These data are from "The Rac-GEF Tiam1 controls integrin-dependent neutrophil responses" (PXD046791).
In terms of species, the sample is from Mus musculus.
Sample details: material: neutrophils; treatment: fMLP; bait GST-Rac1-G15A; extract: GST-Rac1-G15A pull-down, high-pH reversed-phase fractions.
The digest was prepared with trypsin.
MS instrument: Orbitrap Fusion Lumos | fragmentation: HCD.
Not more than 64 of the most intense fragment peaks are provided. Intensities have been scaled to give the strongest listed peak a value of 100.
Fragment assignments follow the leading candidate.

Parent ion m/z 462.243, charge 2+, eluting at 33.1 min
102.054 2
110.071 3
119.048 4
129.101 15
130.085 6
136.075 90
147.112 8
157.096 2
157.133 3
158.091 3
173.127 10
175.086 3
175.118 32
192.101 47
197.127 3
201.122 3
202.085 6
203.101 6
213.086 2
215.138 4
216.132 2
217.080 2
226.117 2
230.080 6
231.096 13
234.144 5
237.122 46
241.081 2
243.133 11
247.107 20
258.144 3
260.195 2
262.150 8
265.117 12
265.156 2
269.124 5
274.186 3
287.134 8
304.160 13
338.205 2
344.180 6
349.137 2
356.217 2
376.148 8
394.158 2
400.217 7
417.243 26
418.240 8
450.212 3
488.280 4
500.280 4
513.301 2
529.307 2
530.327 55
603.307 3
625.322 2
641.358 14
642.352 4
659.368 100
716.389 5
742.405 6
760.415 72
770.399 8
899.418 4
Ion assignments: y1 +R = 175.118 | y2 +E = 304.160 | y3 +L = 417.243 | y4 +L = 530.327 | y5 +E = 659.368 | b2 +TY = 265.117 | b3 +E = 394.158 | y1-NH3 = 158.091 | y2-NH3 = 287.134 | y3-NH3 = 400.217 | y4-NH3 = 513.301 | y5-H2O = 641.358 | b2-H2O = 247.107 | b3-H2O = 376.148 | a2 = 237.122 | internal-EL-CO = 215.138 | internal-EL = 243.133 | internal-ELL-H2O = 338.205 | internal-ELL = 356.217 | imm(E) = 102.054 | imm(Y) = 136.075
Proposed sequence: TYELLER
Probability correct: 45%
Other possibilities: TYELIER 45%; YTELLER 10%
Precursor neutral mass: 922.471 Da